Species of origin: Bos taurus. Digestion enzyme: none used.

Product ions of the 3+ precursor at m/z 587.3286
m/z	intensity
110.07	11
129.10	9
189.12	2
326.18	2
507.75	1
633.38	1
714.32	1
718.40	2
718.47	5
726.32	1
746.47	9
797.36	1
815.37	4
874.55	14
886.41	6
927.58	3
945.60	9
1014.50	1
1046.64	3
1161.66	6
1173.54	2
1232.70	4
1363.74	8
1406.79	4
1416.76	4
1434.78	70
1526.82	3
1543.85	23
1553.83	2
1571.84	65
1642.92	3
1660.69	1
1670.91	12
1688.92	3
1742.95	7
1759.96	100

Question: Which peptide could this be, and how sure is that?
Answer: KRGKYIKATDAMAHVA
Probability correct: 0.99
Could also be: none

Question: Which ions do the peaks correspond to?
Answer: y2 (189.12); y3 (326.18); y7 (714.32); y8 (815.37); y9 (886.41); y10 (1014.50); y10 2+ (507.75); b5 (633.38); b6 (746.47); b7 (874.55); b8 (945.60); b9 (1046.64); b11 (1232.70); b12 (1363.74); b13 (1434.78); b14 (1571.84); b15 (1670.91); y8-H2O (797.36); b8-H2O (927.58); b13-H2O (1416.76); b14-H2O (1553.83); a6 (718.47); a13 (1406.79); a14 (1543.85); a15 (1642.92); parent (1759.96); immonium H (110.07)